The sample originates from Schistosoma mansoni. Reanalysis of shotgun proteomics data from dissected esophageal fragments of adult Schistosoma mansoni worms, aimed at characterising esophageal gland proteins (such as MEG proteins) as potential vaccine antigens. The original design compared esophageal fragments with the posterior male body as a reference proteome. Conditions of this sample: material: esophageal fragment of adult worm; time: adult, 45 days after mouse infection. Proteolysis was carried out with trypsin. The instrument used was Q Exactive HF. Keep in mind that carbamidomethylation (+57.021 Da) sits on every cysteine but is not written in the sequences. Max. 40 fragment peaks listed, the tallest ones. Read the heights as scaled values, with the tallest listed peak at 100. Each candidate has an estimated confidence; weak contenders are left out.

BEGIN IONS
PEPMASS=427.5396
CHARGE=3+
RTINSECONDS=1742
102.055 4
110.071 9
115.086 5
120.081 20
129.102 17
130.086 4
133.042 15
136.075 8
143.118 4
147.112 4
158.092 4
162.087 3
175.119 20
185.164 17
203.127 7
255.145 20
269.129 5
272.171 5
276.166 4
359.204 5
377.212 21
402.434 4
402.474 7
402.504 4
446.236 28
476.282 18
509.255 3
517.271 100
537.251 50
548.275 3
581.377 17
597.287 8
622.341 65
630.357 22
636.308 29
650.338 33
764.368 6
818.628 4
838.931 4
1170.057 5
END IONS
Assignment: VLSGCGACVTTR
Probability correct: 0.99
Runners-up: none
PTMs: only the fixed ones | Elemental formula: C50H89N17O18S2 | Monoisotopic mass: 1279.6013 Da | Explained intensity: 23% | Cleavages seen: 6 of 11 | Order not fixed by the main ion series: V1-C5, G6-A7
Annotation: 175.119 = y1 | 276.166 = y2 | 377.212 = y3 | 476.282 = y4 | 636.308 = y5 | 764.368 = y7 | 158.092 = y1-NH3 | 359.204 = y3-H2O | 185.164 = a2 | 133.042 = C(cam) immonium